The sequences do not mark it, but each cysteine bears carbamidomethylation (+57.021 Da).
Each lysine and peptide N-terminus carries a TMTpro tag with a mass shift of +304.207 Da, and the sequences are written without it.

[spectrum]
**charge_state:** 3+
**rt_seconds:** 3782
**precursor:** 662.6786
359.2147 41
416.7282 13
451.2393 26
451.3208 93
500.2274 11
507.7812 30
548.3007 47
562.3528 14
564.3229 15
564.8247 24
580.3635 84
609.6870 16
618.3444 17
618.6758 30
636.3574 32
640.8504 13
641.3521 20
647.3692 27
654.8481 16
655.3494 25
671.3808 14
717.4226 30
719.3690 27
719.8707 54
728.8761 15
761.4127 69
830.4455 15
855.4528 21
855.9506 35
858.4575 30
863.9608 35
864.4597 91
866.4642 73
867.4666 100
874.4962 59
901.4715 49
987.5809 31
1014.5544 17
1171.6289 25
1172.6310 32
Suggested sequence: NEVNLIS[+79.9663]DHEK (confidence 99%)
Modifications: phosphorylation on S7
Share of listed intensity explained: 59%
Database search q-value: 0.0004
Source protein: HECT-type E3 ubiquitin transferase (PF3D7_0704600, C0H4K6)
Species: Plasmodium falciparum
Residues the ladder does not order: N1-E2
Assignments:
451.3208 y1
580.3635 y2
761.4127 b4
874.4962 b5
719.8707 y9²⁺
901.4715 y5-H3PO4
548.3007 b2
359.2147 y3²⁺
1172.6310 b8-H3PO4 13C
987.5809 b6
717.4226 y3
507.7812 y6-H3PO4²⁺
647.3692 b3
719.3690 b10-H3PO4²⁺
451.2393 y5-H3PO4²⁺
655.3494 b9-H3PO4²⁺ 13C
1171.6289 b8-H3PO4
1014.5544 y6-H3PO4
654.8481 b9-H3PO4²⁺
564.3229 y7-H3PO4²⁺
562.3528 y2-H2O
416.7282 y4²⁺
500.2274 y5²⁺

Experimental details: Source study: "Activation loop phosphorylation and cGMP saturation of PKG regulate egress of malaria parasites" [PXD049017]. Sample source (organism): Plasmodium falciparum 3D7. Conditions of this sample: strain: 3D7; material: schizonts; treatment: compound 2 for 2 h then washout for 15 min; extract: phosphopeptides (SMOAC TiO2 and Fe-NTA), high pH reversed-phase fraction; tmt mix: PKG-GFP control, pkg T695A and pkg T695E lines (rapamycin treated), 3 biological x 2 technical replicates; fraction: 4. Digestion was done with trypsin. The measurements used Orbitrap Eclipse as the mass spectrometer and CID for fragmentation.